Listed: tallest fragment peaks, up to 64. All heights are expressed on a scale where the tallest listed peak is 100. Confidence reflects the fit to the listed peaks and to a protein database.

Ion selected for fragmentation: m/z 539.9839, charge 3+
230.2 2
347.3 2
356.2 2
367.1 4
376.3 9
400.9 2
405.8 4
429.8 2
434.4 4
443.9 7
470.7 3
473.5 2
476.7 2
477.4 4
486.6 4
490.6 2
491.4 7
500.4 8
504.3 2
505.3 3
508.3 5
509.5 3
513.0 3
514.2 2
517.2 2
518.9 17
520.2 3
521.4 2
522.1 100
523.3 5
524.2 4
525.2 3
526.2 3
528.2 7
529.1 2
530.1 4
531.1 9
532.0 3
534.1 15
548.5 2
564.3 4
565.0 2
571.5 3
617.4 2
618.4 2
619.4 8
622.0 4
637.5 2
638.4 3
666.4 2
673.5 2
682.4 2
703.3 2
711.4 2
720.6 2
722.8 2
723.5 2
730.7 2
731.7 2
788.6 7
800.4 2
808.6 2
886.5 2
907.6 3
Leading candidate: (tmt)-HGVSLYIQDK(tmt) (0.99)
Modified residues: a TMT 6/10/11-plex tag on the N-terminus and a TMT 6/10/11-plex tag on K10
Chemical formula: C68[13C]8H122N16[15N]2O20
Monoisotopic mass: 1616.9292 Da
Precursor mass error: +0.4 ppm
Measured neutral mass: 1616.930 Da
Order taken from the database: H1-L5, Q8-D9
Interpreted peaks: {"y1": 376.3, "b6++": 443.9, "b7++": 500.4, "prec-H2O+++": 534.1, "y3": 619.4, "b9++": 622.0, "b5": 723.5, "b6": 886.5}

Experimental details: The origin of the sample is Homo sapiens. Sample details: run type: fraction series; strain: Jurkat; material: cells; health: T-cell acute lymphoblastic leukemia cell line; time: 4 hours; tmt channels: vehicle (DMSO) x3, ALV1 1 µM, ALV2 1 µM; fraction: 19. The enzyme used for digestion was trypsin. The fragmentation method was CID, and the measurements were made on Orbitrap Fusion Lumos. Fragment m/z values are accurate only to about 0.5.